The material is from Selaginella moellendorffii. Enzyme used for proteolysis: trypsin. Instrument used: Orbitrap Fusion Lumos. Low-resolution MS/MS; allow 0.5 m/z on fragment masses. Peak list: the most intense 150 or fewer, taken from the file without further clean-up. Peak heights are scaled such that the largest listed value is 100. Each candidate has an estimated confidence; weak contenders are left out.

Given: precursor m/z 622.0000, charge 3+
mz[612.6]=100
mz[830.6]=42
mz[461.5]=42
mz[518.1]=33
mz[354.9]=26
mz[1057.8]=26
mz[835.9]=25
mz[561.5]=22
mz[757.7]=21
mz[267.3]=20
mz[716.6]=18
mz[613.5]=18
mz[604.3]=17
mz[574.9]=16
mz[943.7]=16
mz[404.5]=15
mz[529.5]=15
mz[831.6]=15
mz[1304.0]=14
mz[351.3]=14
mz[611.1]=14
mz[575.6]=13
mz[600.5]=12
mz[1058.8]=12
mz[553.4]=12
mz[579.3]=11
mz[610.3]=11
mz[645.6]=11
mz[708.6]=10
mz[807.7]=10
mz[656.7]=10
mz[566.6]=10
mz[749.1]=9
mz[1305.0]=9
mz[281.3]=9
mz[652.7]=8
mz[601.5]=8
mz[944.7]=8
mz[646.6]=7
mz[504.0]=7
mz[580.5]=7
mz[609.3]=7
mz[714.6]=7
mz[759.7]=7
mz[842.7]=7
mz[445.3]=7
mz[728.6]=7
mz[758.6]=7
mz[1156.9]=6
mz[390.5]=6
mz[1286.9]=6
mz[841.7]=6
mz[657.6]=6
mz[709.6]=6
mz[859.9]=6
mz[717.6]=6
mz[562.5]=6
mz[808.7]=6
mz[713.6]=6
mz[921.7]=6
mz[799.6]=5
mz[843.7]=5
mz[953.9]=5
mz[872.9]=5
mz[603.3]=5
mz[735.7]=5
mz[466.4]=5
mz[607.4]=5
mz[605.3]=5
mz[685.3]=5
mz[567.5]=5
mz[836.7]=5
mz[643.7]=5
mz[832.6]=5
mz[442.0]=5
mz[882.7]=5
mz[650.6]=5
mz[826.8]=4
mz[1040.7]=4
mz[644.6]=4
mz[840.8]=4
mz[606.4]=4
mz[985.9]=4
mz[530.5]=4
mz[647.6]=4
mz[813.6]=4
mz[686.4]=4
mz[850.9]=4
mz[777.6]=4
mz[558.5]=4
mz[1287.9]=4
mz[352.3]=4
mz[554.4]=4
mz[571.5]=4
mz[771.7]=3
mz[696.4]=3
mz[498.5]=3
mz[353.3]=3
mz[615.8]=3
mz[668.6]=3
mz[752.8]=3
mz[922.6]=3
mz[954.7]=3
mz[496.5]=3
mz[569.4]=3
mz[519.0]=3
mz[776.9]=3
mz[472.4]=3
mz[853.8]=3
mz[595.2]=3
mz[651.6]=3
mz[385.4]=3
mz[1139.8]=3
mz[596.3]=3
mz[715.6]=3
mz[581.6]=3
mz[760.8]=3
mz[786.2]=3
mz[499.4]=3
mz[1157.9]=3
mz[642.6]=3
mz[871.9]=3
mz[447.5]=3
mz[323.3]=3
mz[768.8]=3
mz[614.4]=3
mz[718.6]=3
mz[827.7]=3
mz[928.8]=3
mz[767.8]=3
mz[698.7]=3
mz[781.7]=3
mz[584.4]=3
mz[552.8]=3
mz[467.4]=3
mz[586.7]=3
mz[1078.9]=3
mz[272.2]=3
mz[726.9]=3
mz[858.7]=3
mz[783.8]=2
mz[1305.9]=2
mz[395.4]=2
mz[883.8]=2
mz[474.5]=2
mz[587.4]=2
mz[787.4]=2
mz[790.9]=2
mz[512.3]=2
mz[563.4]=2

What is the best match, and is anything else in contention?
RGHPIFVNLNYGTTFK (99%)

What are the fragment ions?
b5(2+) at 281.3; b3 at 351.3; b3 isotope at 352.3; b6(2+) at 354.9; y3 at 395.4; b7(2+) at 404.5; b8(2+) at 461.5; y4 at 496.5; b9(2+) at 518.1; y9(2+) at 529.5; y5 at 553.4; y5 isotope at 554.4; b5 at 561.5; b5 isotope at 562.5; b10(2+) at 574.9; b11(2+) at 656.7; b6 at 708.6; b6 isotope at 709.6; y6 at 716.6; y6 isotope at 717.6; y13(2+) at 757.7; b7 at 807.7; b7 isotope at 808.7; y7 at 830.6; y7 isotope at 831.6; b8 at 921.7; b8 isotope at 922.6; y8 at 943.7; y8 isotope at 944.7; y9 at 1057.8; y9 isotope at 1058.8; y11 at 1304.0; y11 isotope at 1305.0